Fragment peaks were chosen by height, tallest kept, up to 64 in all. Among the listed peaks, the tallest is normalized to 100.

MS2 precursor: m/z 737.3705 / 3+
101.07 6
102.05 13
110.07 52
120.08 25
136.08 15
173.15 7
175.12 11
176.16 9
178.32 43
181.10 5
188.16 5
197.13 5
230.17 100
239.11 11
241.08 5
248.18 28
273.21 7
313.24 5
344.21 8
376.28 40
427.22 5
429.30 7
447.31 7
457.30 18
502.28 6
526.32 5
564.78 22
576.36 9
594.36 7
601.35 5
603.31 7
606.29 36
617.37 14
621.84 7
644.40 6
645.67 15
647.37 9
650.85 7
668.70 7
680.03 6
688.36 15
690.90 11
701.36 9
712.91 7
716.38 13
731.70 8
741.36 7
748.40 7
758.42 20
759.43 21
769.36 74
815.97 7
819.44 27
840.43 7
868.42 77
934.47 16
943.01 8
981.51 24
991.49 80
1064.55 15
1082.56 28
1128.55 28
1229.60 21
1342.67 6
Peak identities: 101.07 immonium Q; 102.05 immonium E; 110.07 immonium H; 136.08 immonium Y; 230.17 tag ion; 239.11 internal-TH; 344.21 b1; 429.30 a2; 457.30 b2; 564.78 y8²⁺; 601.35 internal-K[TMT6plex]DQ; 606.29 b3; 731.70 precursor-NH3³⁺; 741.36 a4; 748.40 y4; 769.36 b4; 819.44 y5; 840.43 a5; 868.42 b5; 934.47 y6; 981.51 b6; 991.49 y7; 1064.55 b7-H2O; 1082.56 b7; 1128.55 y8; 1229.60 y9; 1342.67 y10
Suggested sequence: [TMT6plex]-NIC[Methylthio]YVITHGDAK[TMT6plex]DQE 99%
Chemical formula: C89[13C]8H154N22[15N]2O30S2 | Mass error: -0.7 ppm | Explained intensity: 63% | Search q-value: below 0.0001 | Observed mass: 2209.090 Da

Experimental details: Sample source (organism): Mus musculus. Recorded for this sample: strain: C57BL/6J; material: quadriceps muscle; extract: TiO2 phosphopeptide enrichment (acetyl-lysine flow-through); sex: female; mixed groups: young, aged, aged + Corylin, pooled reference. Proteolysis was carried out with trypsin. Measurements were performed with Orbitrap Fusion Lumos as the instrument.